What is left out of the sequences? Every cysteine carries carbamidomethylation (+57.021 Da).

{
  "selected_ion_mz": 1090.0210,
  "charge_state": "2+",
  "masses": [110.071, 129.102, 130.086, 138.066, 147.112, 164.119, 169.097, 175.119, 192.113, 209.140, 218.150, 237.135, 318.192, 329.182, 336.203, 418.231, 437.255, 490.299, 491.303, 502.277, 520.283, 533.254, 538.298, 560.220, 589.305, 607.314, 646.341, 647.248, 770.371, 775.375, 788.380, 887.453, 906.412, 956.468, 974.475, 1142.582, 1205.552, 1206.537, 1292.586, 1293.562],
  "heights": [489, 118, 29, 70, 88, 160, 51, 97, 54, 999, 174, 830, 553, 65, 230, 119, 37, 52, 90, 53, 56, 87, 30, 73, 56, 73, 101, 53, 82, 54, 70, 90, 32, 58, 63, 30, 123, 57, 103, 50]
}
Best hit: HVVTTSYVSPAMMELDAEAK
Probability: 99%
Chemical formula: C94H151N23O32S2; Matched intensity: 86%; Bond coverage: 15 of 19; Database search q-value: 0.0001; Taxon: Neurospora crassa; Stretches of unproven order: H1-V2, S6-Y7, P10-A11, A17-E18
Peak annotations:
a2: 209.140
b2: 237.135
b3-H2O: 318.192
Imm-H: 110.071
b3: 336.203
y2: 218.150
y11: 1205.552
y4: 418.231
y1-H2O: 129.102
y12: 1292.586
y6: 646.341
b8: 887.453
y1: 147.112
y5: 533.254
b7-H2O: 770.371
b6-H2O: 607.314
int(PAMME): 560.220
b7: 788.380
y3-H2O: 329.182
b9: 974.475
b9-H2O: 956.468
b5-H2O: 520.283
y7: 775.375
int(PA): 169.097
b4: 437.255
y8: 906.412
b5: 538.298
b11: 1142.582
y1-NH3: 130.086

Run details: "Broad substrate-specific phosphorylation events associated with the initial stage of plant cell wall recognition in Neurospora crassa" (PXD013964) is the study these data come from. The specimen is from Neurospora crassa. Experimental condition: strain: FGSC 2489; genotype: wild type; medium: Vogel's salts, pre-grown on 2% sucrose; treatment: glucomannodextrins; dose: 2 mM; time: 2 minute. The digest was prepared with trypsin. Analysis was carried out on Q Exactive.